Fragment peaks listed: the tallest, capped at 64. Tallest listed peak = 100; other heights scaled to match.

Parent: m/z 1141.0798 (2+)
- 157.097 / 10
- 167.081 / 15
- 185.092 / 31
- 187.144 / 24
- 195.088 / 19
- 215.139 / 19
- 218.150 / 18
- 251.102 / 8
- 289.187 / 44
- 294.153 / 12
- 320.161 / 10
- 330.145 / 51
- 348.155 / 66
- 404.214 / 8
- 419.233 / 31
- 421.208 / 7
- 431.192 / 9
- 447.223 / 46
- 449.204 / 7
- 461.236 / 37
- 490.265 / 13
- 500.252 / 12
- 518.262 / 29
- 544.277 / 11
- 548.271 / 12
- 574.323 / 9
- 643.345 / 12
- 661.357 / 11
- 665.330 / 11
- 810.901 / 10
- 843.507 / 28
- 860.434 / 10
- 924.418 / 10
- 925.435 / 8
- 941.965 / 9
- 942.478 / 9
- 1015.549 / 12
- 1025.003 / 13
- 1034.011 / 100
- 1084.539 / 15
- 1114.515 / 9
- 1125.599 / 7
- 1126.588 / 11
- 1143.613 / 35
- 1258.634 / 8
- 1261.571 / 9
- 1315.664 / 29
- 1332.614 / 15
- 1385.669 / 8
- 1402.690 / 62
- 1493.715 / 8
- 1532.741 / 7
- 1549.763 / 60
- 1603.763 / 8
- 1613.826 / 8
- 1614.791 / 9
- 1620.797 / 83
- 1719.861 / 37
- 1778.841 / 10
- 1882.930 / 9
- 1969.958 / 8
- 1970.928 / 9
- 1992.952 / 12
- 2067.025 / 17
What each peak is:
- 218.150: y2
- 289.187: y3
- 404.214: y4
- 461.236: y5
- 574.323: y6
- 843.507: y8
- 1015.549: y10
- 1143.613: y11
- 1258.634: y12
- 1315.664: y13
- 1402.690: y14
- 1549.763: y15
- 1620.797: y16
- 810.901: y16^2+
- 1719.861: y17
- 860.434: y17^2+
- 1882.930: y18
- 941.965: y18^2+
- 1969.958: y19
- 2067.025: y20
- 1034.011: y20^2+
- 1084.539: y21^2+
- 215.139: b2
- 661.357: b6
- 1992.952: b19
- 1125.599: y11-18
- 1126.588: y11-17
- 1385.669: y14-17
- 1532.741: y15-17
- 1603.763: y16-17
- 1025.003: y20-18^2+
- 544.277: b5-18
- 643.345: b6-18
- 187.144: a2
- 157.097: int. PS-28
- 167.081: int. PS-18
- 185.092: int. PS
- 251.102: int. SY
- 330.145: int. PSY-18
- 348.155: int. PSY
- 421.208: int. SYVA
- 447.223: int. PSYV
- 449.204: int. TPSY
- 518.262: int. PSYVA
- 665.330: int. PSYVAF
Leading candidate: ITPSYVAFSGDQGDRLIGDAAK
Confidence in the match: 99%
Modified residues: none
Chemical formula: C100H157N27O34
Theoretical neutral mass: 2280.1386 Da
Precursor mass error: +2.8 ppm
Explained intensity: 83%
Protein match: Heat shock 70 kDa protein C (hsp-3, P27420)
Location: 66-87
Species: Caenorhabditis elegans

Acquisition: The study's record names Caenorhabditis elegans and Homo sapiens. The proteins underwent trypsin digestion. Which instrument and fragmentation? Q Exactive HF and HCD.